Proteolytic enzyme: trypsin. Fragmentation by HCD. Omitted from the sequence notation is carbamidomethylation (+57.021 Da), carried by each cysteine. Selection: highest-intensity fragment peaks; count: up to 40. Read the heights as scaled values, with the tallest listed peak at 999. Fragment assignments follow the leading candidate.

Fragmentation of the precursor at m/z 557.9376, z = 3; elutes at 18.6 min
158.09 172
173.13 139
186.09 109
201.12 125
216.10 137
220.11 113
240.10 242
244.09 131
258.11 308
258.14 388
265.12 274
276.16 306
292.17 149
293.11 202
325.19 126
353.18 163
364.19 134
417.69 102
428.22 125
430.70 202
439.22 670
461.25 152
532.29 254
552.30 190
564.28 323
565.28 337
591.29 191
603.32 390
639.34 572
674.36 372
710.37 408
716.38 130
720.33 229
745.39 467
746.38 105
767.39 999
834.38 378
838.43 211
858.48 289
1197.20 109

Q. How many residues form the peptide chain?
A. 17 residues long.

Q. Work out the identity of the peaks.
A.
276.16 y2 +EK
439.22 y3 +Y
220.11 y3^2
552.30 y4 +L
639.34 y5 +S
710.37 y6 +A
767.39 y7 +G
838.43 y8 +A
292.17 b2 +YK
591.29 b7
720.33 b8 +E
834.38 b9 +N
417.69 b9^2
258.14 y2-H2O
158.09 internal NA-CO
173.13 internal SL-CO
186.09 internal NA
201.12 internal SL
216.10 internal GAS
244.09 internal EN
265.12 internal YE-CO
293.11 internal YE

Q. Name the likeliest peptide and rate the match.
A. YKGGAGGENAGASLYEK 99%

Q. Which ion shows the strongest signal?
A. Ion: y7. m/z: 767.39. Corresponds to the last 7 residues (GASLYEK), charge 1+.

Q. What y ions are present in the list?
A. y2, y3, y4, y5, y6, y7 and y8.